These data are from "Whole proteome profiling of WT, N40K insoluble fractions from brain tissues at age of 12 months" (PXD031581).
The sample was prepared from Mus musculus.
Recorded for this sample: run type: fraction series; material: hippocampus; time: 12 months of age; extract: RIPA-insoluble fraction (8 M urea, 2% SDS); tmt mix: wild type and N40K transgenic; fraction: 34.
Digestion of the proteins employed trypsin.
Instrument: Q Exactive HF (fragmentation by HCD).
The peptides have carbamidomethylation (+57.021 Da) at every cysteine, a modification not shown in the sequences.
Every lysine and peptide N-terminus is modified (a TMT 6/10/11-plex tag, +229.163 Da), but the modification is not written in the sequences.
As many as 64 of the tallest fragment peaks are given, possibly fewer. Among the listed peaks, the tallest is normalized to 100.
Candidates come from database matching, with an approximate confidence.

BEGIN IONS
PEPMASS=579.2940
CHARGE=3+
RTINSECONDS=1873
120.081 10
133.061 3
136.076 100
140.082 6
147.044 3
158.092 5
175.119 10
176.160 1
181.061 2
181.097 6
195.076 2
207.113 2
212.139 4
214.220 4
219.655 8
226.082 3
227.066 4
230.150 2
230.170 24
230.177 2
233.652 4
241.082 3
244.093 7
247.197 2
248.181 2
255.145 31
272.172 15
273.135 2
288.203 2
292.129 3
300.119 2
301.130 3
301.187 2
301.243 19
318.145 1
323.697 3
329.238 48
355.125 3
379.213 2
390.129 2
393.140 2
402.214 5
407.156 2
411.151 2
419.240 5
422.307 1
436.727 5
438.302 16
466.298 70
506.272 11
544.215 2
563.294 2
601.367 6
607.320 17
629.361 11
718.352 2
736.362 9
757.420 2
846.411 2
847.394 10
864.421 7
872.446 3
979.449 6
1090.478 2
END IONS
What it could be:
1. VHYQDQETSFPR (almost certain)
Formula: C74[13C]4H115N20[15N]O24
Monoisotopic mass: 1734.8528 Da
Error: +4.2 ppm
Explained intensity: 85%
Protein match: Diacylglycerol kinase iota (Dgki, D3YWQ0)
Organism: Mus musculus
Observed mass: 1734.860 Da
Residues the ladder does not order: none
Annotation: imm Y at 136.08 | b2+ at 466.30 | b1+ at 329.24 | y2-NH3+ at 255.15 | cleaved tag at 230.17 | a1+ at 301.24 | y5+ at 607.32 | a2+ at 438.30 | y2+ at 272.17 | y4+ at 506.27 | b3+ at 629.36 | y1+ at 175.12 | y7-NH3+ at 847.39 | imm F at 120.08 | y6+ at 736.36 | int(QD) at 244.09 | y7+ at 864.42 | y8+ at 979.45 | a3+ at 601.37 | y3+ at 419.24 | y1-NH3+ at 158.09 | y3-NH3+ at 402.21 | b5++ at 436.73 | b2++ at 233.65 | int(HY) at 301.13 | b5+ at 872.45 | int(YQ) at 292.13 | y6-H2O+ at 718.35 | int(HY-CO) at 273.14 | b4++ at 379.21 | b4+ at 757.42 | y9-NH3+ at 1090.48 | y7-H2O+ at 846.41 | int(YQD) at 407.16 | int(HYQD) at 544.22